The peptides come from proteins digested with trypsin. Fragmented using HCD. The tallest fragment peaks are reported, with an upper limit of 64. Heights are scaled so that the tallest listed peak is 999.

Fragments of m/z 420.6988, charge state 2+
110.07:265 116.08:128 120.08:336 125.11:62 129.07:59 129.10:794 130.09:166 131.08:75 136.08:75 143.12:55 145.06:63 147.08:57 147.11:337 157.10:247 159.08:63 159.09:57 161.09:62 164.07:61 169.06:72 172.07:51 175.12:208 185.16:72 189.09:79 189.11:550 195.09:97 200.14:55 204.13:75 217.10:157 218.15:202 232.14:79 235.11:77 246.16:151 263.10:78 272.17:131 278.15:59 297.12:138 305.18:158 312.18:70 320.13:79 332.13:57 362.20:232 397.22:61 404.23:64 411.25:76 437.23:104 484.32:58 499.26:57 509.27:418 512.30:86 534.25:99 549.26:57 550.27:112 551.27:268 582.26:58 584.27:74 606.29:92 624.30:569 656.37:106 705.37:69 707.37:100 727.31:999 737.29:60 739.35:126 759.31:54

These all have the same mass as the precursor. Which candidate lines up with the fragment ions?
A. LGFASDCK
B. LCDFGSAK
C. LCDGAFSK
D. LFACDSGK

B fits best. A count of matched b and y ions gives 2 for A, 9 for B, 6 for C and 3 for D.

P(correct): 0.99
Fragment ions: 120.08 immonium F | 129.10 y1-H2O | 130.09 y1-NH3 | 131.08 int(SA-CO) | 145.06 int(GS) | 147.11 y1 | 159.08 int(SA) | 189.11 a2 | 200.14 y2-H2O | 217.10 b2 | 218.15 y2 | 235.11 int(DF-CO) | 263.10 int(DF) | 305.18 y3 | 332.13 b3 | 362.20 y4 | 509.27 y5 | 606.29 y6-H2O | 624.30 y6 | 727.31 y7